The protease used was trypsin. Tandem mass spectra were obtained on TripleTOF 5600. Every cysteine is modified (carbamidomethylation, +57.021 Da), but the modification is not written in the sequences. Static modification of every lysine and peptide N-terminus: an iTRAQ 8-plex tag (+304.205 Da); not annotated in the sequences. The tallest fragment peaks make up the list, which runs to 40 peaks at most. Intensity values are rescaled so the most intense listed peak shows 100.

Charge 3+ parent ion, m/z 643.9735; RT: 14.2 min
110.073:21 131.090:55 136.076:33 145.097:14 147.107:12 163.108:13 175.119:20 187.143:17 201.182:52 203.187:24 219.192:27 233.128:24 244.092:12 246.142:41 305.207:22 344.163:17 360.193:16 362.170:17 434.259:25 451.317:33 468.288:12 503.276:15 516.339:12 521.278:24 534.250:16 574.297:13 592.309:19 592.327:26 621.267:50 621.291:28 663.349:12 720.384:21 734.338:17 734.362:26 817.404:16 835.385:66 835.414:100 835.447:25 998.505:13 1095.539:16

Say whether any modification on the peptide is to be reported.
No, nothing to report.

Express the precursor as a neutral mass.
The expression (m/z − 1.00728) × 3 evaluates to 1928.899 Da.

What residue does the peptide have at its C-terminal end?
Arginine, symbol R.

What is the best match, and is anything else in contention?
ESAAGDPYTISNMNR
Confidence: 99%

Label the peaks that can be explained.
136.08 → imm Y
175.12 → y1
244.09 → AGD internal
344.16 → PYT-H2O internal
362.17 → PYT internal
434.26 → b1
503.28 → b2-H2O
521.28 → b2
534.25 → y4
592.33 → b3
621.27 → y5
663.35 → b4
720.38 → b5
734.36 → y6
817.40 → b6-H2O
835.41 → b6
1095.54 → b8

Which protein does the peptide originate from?
DCD domain-containing protein (Ahy_B10g106297, A0A444XAE0), residues 487 to 501; the same sequence is also encoded elsewhere (other genes: 1).

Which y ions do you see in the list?
y1, y4, y5 and y6.

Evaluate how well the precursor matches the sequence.
Error -11.3 ppm vs. calculated m/z 643.9808.